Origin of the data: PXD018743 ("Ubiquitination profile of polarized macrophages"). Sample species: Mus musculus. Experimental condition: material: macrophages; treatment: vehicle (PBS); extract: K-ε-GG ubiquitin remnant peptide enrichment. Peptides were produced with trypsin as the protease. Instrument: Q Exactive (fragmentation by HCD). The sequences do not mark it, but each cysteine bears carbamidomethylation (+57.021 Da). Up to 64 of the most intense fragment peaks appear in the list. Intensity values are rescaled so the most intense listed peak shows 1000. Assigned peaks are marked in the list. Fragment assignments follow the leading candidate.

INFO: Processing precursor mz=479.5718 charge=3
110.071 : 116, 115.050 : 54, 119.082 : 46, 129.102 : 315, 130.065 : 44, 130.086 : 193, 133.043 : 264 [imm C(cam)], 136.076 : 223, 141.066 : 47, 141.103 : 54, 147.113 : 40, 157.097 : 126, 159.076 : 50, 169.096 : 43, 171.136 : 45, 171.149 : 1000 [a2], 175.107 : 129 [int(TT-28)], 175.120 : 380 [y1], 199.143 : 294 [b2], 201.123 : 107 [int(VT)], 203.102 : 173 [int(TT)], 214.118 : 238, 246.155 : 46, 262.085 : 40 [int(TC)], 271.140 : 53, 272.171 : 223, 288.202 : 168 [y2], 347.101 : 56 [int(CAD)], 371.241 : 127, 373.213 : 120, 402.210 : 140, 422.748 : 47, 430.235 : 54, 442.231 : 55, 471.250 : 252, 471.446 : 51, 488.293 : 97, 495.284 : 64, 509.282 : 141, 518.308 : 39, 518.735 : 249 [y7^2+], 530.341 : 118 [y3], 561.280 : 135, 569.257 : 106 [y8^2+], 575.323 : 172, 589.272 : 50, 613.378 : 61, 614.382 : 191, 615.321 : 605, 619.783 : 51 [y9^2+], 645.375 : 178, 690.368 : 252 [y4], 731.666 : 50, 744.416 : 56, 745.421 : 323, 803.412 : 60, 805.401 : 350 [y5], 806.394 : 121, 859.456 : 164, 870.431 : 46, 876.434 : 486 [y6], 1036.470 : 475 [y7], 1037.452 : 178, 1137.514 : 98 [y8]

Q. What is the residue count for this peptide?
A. The peptide has 11 residues.

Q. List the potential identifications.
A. VVTTCADCK(gg)LR
ID confidence: very high, 99%
Runners-up: -

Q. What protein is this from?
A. WD repeat-containing protein 76 (Wdr76, A6PWY4), residues 508 to 518.

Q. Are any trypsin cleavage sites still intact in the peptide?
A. No site was missed.

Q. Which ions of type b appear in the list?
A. b2.

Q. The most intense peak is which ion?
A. m/z 171.149 is a2: the first 2 residues (VV), charge 1+, minus CO.